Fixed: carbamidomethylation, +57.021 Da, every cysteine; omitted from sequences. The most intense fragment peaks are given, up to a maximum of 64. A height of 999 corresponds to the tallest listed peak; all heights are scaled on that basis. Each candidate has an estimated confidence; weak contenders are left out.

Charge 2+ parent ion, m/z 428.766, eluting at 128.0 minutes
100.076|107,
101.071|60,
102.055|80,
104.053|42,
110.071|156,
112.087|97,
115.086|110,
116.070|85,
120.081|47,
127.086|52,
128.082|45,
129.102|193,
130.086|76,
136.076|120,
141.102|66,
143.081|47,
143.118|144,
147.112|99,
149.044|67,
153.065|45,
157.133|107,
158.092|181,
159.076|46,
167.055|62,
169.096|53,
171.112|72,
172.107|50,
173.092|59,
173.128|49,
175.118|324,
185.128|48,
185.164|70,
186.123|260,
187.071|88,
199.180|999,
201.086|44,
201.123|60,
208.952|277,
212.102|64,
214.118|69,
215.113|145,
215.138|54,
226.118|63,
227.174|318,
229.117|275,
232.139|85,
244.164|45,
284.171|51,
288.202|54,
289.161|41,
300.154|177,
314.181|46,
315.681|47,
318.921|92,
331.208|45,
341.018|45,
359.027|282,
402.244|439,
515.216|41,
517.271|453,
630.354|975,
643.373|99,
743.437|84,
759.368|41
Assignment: LIIDAVGR
Reliability: 99%
Also possible: -
Modifications: none
Calculated mass: 855.5178 Da
Cleavages seen: 7 of 7
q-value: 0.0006
Residues whose order the peaks leave open: none
Ions assigned: y1 at 175.12, y2 at 232.14, y3 at 331.21, y4 at 402.24, y5 at 517.27, y6 at 630.35, y6^2 at 315.68, y7 at 743.44, b2 at 227.17, y1-NH3 at 158.09, y2-NH3 at 215.11, y3-NH3 at 314.18, a2 at 199.18, internal AV-CO at 143.12, internal DA-CO at 159.08, internal AV at 171.11, internal DA at 187.07, internal ID-CO at 201.12, internal ID at 229.12, internal IDA at 300.15, immonium R-NH3 at 112.09

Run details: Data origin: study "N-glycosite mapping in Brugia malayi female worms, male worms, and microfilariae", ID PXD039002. The sample under study is from Brugia malayi. Sample details: material: whole worms; time: adult male; treatment: PNGase F deglycosylation in 18O water; extract: total tryptic peptides (no enrichment). The proteins underwent trypsin digestion. Measured on Q Exactive.